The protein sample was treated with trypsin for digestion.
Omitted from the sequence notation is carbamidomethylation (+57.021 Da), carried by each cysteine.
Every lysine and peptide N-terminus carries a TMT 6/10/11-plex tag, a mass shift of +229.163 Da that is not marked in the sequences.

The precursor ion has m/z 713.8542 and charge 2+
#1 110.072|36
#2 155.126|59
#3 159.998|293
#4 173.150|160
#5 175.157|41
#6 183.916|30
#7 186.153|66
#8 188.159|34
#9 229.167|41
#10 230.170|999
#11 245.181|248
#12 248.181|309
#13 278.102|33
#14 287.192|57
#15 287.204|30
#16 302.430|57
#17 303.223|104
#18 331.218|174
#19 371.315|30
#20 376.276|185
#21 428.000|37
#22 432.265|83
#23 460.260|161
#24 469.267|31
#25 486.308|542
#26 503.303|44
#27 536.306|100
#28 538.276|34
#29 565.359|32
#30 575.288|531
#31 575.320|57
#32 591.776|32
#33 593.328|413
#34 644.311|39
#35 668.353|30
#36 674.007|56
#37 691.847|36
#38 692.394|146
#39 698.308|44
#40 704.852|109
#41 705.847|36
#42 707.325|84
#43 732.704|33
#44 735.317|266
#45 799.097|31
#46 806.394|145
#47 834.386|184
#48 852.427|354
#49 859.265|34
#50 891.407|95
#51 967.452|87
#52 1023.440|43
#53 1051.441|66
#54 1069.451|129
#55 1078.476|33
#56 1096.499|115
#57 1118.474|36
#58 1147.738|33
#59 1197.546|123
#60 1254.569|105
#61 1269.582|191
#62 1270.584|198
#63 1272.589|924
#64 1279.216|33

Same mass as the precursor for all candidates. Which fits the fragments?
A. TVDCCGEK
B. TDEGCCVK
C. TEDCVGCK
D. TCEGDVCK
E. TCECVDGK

Answer: C

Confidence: 0.99
Interpreted peaks: cleaved tag (230.170); a1+ (303.223); b1+ (331.218); y1+ (376.276); a2+ (432.265); b2+ (460.260); y2+ (536.306); b3+ (575.288); y3-H2O+ (575.320); y3+ (593.328); y4+ (692.394); prec-H2O++ (704.852); a4+ (707.325); b4+ (735.317); a5+ (806.394); b5+ (834.386); y5+ (852.427); b6+ (891.407); y6+ (967.452); a7+ (1023.440); b7+ (1051.441); y7-H2O+ (1078.476); y7+ (1096.499)